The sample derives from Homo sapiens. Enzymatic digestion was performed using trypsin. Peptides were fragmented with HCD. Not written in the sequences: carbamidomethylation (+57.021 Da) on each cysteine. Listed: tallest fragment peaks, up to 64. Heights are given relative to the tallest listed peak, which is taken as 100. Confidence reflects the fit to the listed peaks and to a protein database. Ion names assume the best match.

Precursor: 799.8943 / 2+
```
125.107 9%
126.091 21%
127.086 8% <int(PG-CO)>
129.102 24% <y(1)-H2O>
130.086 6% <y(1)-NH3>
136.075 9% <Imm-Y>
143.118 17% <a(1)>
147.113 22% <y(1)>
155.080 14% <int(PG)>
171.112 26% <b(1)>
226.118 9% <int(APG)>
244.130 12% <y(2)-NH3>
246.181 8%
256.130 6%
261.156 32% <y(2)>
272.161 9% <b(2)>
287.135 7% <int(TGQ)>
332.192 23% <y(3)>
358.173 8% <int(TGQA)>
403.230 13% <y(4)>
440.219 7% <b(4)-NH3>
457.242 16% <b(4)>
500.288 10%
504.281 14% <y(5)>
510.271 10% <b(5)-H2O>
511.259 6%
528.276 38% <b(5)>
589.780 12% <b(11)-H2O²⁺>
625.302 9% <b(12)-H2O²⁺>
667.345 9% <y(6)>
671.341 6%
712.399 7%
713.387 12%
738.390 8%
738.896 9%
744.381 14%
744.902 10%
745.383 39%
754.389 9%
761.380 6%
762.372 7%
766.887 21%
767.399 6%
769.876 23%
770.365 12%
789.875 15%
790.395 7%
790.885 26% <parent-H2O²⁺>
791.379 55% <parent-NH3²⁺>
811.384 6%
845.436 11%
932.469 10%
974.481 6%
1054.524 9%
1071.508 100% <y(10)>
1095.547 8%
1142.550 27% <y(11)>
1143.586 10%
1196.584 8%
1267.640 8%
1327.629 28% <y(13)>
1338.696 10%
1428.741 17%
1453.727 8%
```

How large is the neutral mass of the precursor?
Computed: 1597.774 Da. Method: (m/z − 1.00728) × 2.

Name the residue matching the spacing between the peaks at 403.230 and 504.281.
The difference is 101.051, which corresponds to threonine (T), residue mass 101.048.

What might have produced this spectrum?
1) [+42.0106]-KTGQAPGYSYTAANK 0.99

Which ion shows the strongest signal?
The identity of the m/z 1071.508 peak is y(10): the last 10 residues (PGYSYTAANK), charge 1+.

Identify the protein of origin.
Cytochrome c (CYCS, P99999), residues 40 to 54.